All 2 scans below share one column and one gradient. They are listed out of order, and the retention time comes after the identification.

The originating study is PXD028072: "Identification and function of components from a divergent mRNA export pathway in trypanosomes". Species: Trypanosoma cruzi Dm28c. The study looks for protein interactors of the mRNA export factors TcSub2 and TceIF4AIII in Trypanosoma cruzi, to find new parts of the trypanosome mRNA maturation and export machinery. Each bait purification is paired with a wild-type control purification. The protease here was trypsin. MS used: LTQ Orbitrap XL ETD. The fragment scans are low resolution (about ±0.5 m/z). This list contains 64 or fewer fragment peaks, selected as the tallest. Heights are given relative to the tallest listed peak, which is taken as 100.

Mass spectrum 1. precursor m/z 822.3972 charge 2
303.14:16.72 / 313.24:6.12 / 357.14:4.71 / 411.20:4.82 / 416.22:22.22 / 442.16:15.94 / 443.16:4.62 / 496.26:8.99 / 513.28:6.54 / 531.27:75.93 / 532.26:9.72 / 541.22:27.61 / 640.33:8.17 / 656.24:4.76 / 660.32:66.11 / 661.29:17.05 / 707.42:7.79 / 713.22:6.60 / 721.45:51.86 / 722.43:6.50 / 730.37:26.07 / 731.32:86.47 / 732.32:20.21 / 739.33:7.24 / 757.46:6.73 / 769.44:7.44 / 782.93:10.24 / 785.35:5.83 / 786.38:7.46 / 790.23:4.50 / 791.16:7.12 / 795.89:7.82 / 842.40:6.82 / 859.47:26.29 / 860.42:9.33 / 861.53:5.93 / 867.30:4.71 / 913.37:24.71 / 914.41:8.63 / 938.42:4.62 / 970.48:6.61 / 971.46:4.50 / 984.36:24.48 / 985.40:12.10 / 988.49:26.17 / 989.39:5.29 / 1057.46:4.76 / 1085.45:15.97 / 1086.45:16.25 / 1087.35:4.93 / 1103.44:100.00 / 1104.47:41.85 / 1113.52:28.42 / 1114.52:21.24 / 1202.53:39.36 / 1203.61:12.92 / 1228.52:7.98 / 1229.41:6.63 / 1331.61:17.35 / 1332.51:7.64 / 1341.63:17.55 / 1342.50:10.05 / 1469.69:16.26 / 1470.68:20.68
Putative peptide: ALQEVS(fo)EQAEDLQR [0.90]
Fragment annotation: y2 at 303.14, y3 at 416.22, y4 at 531.27, y5 at 660.32, y6 at 731.32, y7 at 859.47, y8 at 988.49, y9 at 1103.44, y10 at 1202.53, y11 at 1331.61, y12 2+ at 730.37, b3 at 313.24, b4 at 442.16, b5 at 541.22, b6 at 656.24, b7 at 785.35, b8 at 913.37, b9 at 984.36, b10 at 1113.52, b11 at 1228.52, b12 at 1341.63, b13 at 1469.69, y7-NH3 at 842.40, y8-H2O at 970.48, y9-NH3 at 1086.45, y12-H2O 2+ at 721.45, y9-H2O or a10 at 1085.45, b4 13C at 443.16, y4 13C at 532.26, y5 13C at 661.29, y6 13C at 732.32, y7 13C at 860.42, b8 13C at 914.41, b9 13C at 985.40, y8 13C at 989.39, y9-NH3 13C at 1087.35, y9 13C at 1104.47, b10 13C at 1114.52, y10 13C at 1203.61, b11 13C at 1229.41, y11 13C at 1332.51, b12 13C at 1342.50
RT: 44.6 min

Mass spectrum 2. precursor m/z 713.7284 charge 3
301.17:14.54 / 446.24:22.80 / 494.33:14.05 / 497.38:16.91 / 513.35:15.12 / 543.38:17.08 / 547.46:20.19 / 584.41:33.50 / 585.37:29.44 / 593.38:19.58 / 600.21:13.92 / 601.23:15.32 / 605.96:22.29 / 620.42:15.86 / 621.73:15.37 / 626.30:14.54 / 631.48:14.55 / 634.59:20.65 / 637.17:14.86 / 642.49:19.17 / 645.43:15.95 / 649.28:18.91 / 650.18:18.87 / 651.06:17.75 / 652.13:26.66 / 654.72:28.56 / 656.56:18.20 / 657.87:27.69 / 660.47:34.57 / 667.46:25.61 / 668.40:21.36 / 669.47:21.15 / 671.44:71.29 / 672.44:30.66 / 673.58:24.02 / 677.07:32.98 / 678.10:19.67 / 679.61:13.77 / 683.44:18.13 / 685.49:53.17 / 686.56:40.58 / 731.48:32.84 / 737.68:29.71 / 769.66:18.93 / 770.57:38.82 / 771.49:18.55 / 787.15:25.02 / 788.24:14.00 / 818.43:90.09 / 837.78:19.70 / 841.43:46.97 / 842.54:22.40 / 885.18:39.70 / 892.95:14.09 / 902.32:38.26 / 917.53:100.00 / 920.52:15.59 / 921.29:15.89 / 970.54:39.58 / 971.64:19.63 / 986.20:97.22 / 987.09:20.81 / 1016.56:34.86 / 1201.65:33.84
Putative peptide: PAPAFTKEDLVEAVSAVLGPK [0.99]
Fragment annotation: y3 at 301.17, y5 at 513.35, y6 at 584.41, y7 at 671.44, y8 at 770.57, y9 at 841.43, y10 at 970.54, y17 2+ at 902.32, y19 2+ at 986.20, b13 2+ at 685.49, y7 13C at 672.44, y8 13C at 771.49, y10 13C at 971.64
RT: 70.5 min